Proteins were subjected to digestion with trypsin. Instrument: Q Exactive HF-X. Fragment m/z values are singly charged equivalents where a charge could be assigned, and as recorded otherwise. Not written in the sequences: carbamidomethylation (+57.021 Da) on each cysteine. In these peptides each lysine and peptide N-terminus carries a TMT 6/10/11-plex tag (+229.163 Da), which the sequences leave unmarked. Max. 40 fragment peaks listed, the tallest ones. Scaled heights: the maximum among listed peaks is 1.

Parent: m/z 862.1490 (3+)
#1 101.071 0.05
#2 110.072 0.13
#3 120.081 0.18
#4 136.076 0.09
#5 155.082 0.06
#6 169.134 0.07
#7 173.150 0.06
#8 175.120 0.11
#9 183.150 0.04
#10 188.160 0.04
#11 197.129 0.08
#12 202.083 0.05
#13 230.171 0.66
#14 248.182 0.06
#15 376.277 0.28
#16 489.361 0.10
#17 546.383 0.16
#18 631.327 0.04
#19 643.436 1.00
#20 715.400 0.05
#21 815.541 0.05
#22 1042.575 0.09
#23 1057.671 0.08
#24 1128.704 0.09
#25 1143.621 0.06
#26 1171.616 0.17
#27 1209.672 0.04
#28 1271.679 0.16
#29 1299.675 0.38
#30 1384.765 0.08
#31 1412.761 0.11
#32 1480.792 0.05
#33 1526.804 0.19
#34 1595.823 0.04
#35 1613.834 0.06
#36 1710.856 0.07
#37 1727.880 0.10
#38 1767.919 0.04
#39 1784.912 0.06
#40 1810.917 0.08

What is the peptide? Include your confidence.
MRPWLEEQINSNTIPGLK - 99%

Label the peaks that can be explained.
376.28 is y1; 489.36 is y2; 546.38 is y3; 643.44 is y4; 1042.58 is b6; 1171.62 is b7; 1299.68 is b8; 1412.76 is b9; 1526.80 is b10; 1613.83 is b11; 1727.88 is b12; 1595.82 is b11-H2O; 1710.86 is b12-NH3; 1810.92 is b13-H2O; 1143.62 is a7; 1271.68 is a8; 1384.77 is a9; 155.08 is internal PG; 202.08 is internal NS; 101.07 is imm. Q; 230.17 is tag ion

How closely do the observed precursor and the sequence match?
With a calculated m/z of 862.1489, the error comes to +0.1 ppm.

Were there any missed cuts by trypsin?
Zero.

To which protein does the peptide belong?
Interferon regulatory factor 2 (IRF2, P14316), residues 8 to 25.

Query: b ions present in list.
b6, b7, b8, b9, b10, b11 and b12.